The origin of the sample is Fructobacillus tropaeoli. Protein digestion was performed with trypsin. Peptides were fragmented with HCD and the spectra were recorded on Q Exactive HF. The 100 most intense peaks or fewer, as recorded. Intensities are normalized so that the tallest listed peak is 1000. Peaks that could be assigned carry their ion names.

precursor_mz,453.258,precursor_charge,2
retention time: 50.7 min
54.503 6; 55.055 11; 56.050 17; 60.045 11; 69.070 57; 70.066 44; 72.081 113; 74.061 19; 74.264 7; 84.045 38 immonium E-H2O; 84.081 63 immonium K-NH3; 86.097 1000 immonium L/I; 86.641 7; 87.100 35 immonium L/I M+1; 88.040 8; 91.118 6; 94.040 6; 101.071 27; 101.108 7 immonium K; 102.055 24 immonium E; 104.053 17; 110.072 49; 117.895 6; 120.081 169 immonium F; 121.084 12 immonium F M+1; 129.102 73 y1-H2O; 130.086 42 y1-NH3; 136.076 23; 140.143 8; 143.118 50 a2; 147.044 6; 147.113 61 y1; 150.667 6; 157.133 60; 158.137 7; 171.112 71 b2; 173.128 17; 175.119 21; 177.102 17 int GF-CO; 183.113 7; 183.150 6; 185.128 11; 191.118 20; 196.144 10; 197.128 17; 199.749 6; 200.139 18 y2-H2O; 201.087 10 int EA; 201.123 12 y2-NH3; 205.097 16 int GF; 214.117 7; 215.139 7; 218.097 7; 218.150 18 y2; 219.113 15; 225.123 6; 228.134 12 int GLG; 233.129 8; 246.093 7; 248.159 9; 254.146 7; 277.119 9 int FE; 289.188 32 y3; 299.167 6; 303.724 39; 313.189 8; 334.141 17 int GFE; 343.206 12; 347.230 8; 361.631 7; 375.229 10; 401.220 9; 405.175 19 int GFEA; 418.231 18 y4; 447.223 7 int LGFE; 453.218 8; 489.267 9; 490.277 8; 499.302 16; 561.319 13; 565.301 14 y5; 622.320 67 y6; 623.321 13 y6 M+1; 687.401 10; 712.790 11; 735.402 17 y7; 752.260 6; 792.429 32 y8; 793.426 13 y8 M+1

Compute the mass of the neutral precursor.
Multiplying (m/z − 1.00728) by 2 gives a neutral mass of 904.501 Da.

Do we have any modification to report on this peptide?
No modifications to list.

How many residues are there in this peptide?
Its length is 9 residues.

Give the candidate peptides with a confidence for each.
IGLGFEAAK
ID confidence: 0.99
Also possible: none

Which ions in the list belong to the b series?
b2.

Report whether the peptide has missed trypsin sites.
None present.